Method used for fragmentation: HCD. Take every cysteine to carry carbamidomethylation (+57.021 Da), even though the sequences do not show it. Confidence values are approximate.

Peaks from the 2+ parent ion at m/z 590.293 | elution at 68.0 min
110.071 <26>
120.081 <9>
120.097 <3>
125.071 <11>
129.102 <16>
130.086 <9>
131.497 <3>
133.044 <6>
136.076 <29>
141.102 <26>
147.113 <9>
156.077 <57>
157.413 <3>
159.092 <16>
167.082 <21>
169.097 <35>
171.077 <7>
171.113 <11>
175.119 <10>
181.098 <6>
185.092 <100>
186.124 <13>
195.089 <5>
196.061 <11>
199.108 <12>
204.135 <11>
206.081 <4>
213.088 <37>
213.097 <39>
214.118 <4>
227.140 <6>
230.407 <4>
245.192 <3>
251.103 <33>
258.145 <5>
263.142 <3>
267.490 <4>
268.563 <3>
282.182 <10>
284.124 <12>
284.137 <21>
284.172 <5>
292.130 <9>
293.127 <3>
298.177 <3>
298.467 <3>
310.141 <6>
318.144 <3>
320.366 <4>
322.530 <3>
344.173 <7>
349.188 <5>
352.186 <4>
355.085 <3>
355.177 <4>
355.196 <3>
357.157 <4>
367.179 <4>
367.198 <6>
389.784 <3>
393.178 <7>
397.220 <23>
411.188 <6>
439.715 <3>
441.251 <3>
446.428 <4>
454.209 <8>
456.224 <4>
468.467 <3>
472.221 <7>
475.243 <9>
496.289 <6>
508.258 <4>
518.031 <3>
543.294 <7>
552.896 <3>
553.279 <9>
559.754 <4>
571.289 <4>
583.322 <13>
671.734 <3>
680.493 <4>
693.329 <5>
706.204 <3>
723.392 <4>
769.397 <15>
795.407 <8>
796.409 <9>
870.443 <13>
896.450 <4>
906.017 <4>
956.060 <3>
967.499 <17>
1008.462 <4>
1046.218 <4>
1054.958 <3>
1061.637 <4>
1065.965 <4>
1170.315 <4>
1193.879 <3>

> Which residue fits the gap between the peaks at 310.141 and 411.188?
The gap amounts to 101.047; the matching residue is threonine (T) at residue mass 101.048.

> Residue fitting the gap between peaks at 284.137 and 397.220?
Here the gap is 113.083, a match for leucine or isoleucine (L/I) with its residue mass of 113.084.

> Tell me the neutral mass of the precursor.
1178.571 Da, found by subtracting 1.00728 from the m/z and multiplying the difference by 2.

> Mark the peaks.
Imm-H = 110.071; y1 = 156.077; Imm-W = 159.092; int. PT-CO = 171.113; int. PT-H2O = 181.098; a2 = 185.092; y2-H2O = 195.089; int. PT = 199.108; b2 = 213.088; y2 = 213.097; y3 = 284.137; b3-H2O = 292.130; b3 = 310.141; b4-H2O = 393.178; y4 = 397.220; b4 = 411.188; int. PTWS = 472.221; y9-H2O 2+ = 475.243; y5 = 496.289; int. PTWSV = 571.289; y6 = 583.322; y7 = 769.397; y8 = 870.443; b8 = 896.450; b9 = 967.499

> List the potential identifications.
DPPTWSVLAGH
Confidence: almost certain
Runners-up: none in contention

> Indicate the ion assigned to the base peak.
The ion observed at m/z 185.092 is a2. It represents the first 2 residues (DP), charge 1+, minus CO.

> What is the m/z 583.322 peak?
It is y6 at m/z 583.322: the last 6 residues (SVLAGH), charge 1+.